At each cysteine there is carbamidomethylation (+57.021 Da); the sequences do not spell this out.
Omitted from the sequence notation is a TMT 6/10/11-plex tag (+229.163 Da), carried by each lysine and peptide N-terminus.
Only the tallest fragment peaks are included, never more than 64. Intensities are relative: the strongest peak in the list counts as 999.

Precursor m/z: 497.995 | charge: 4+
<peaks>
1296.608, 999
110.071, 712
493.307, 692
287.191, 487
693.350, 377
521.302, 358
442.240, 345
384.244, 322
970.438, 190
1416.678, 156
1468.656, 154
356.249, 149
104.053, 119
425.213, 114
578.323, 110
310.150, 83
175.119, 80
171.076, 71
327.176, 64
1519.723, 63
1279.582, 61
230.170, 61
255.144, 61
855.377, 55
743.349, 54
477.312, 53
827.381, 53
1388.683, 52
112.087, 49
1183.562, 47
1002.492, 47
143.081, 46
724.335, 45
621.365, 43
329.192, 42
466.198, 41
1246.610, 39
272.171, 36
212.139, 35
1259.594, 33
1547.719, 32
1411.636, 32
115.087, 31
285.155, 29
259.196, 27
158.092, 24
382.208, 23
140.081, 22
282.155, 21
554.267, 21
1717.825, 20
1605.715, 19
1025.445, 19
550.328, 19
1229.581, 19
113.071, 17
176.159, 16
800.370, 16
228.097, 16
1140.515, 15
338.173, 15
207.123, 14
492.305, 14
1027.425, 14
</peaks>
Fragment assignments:
mz,ion
175.119,y1
272.171,y2
329.192,y3
442.240,y4
743.349,y7
800.370,y8
970.438,y10
1183.562,y12
1296.608,y13
1411.636,y14
1468.656,y15
1605.715,y16
287.191,b1
384.244,b2
521.302,b3
578.323,b4
693.350,b5
1246.610,b11
1416.678,b13
1547.719,b14
158.092,y1-NH3
255.144,y2-NH3
425.213,y4-NH3
1279.582,y13-NH3
338.173,b5-H2O++
1002.492,b8-NH3
1229.581,b11-NH3
259.196,a1
356.249,a2
493.307,a3
550.328,a4
1388.683,a13
1519.723,a14
143.081,P[Oxidation]G-CO internal
171.076,P[Oxidation]G internal
228.097,P[Oxidation]GG internal
327.176,P[Oxidation]GR internal
554.267,P[Oxidation]GRP[Oxidation]GG internal
104.053,M immonium
110.071,H immonium
112.087,R-NH3 immonium
230.170,tag ion
Proposed peptides:
* GPHGDP[Oxidation]GRP[Oxidation]GGP[Oxidation]GMP[Oxidation]GPR, leaning
Observed mass: 1987.951 Da

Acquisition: Sample: Nematostella vectensis. The sample: material: decellularized mesoglea (extracellular matrix). Protein cleavage by trypsin. What were the spectra measured on? Q Exactive.